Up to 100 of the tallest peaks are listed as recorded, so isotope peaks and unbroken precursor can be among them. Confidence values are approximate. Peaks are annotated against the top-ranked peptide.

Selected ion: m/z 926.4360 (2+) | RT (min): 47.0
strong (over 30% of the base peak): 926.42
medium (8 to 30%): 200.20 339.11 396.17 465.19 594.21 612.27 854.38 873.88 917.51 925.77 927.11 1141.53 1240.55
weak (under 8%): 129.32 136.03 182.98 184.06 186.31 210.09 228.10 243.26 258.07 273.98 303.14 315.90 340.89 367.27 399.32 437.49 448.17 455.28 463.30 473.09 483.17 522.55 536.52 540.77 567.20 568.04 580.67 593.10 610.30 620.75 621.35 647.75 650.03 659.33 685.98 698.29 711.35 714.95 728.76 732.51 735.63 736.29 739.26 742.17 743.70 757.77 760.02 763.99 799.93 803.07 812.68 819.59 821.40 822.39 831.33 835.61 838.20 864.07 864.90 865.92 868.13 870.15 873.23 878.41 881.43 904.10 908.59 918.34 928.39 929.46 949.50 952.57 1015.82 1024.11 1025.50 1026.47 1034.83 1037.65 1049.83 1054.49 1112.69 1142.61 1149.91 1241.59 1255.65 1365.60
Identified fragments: {"303.14": "y2 +RK", "463.30": "y3 +C(+57.02)", "610.30": "y4 +F", "739.26": "y5 +E", "854.38": "y6 +D", "1054.49": "y8 +SI", "1141.53": "y9 +S", "1240.55": "y10 +V", "821.40": "y14(2+)", "339.11": "b3 +(-17.03)-QVQ", "396.17": "b4 +G", "483.17": "b5 +S", "612.27": "b6 +E", "711.35": "b7 +V", "949.50": "y7-H2O", "465.19": "b5-H2O", "594.21": "b6-H2O", "455.28": "a5", "917.51": "precursor-H2O(2+)", "1142.61": "y9 iso1", "1241.59": "y10 iso1"}
Call: (-17.03)-QVQGSEVSSIDEFC(+57.02)RK
Reliability: very strong, 99%
Modified residues: cyclisation to pyroglutamate on the N-terminus and carbamidomethylation on C14
Theoretical neutral mass: 1850.8469 Da
Precursor error: +5.7 ppm
Explained intensity: 30%
Bond coverage: 12 of 15
Protein match: Vacuolar protein sorting-associated protein 28 homolog (VPS28, A0A8D0SK51)
Taxon: Sus scrofa
Measured neutral mass: 1850.857 Da
Residues whose order the peaks leave open: Q1-V2, S9-I10, R15-K16

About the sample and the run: Sample organism: Sus scrofa domesticus. Recorded for this sample: strain: Duroc; material: seminal plasma extracellular vesicles; method: nano-LC C18, Orbitrap Fusion Lumos, positive mode, data-dependent acquisition. Protein digestion was performed with trypsin. Fragmentation by HCD. Fragments were measured at unit resolution, so match them within 0.5 m/z.